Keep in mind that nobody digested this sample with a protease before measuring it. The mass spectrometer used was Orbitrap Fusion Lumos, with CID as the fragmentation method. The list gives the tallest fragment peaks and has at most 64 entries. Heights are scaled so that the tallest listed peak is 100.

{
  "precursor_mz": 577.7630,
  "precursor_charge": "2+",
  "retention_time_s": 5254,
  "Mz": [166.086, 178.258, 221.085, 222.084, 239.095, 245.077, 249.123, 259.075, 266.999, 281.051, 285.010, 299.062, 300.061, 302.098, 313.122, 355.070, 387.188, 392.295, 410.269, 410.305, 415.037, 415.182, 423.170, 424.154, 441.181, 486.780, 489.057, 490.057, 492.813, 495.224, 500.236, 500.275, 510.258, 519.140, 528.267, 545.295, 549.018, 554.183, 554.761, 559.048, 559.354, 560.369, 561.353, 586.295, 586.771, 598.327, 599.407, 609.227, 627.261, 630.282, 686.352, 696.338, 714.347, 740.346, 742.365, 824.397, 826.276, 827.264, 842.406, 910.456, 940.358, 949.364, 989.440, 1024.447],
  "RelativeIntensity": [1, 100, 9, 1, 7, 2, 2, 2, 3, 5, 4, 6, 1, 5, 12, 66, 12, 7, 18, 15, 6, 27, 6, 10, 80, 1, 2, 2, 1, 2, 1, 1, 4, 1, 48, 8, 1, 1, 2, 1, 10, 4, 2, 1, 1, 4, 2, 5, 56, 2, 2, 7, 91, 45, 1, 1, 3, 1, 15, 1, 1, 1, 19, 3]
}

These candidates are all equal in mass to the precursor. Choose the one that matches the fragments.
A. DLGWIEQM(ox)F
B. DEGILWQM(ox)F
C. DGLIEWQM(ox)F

B, namely DEGILWQM(ox)F. Match counts for b and y ions: 6 for A, 13 for B and 8 for C.

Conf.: 0.99
Peak assignments:
ion	m/z
y1	166.086
b2	245.077
y2-CH4SO	249.123
b3	302.098
y2	313.122
a4	387.188
b4	415.182
y3-H2O	423.170
y3-NH3	424.154
y3	441.181
a5	500.275
b5-H2O	510.258
b5	528.267
y4	627.261
a6	686.352
b6-H2O	696.338
b6	714.347
y5	740.346
b7-H2O	824.397
b7	842.406
y7	910.456
b8	989.440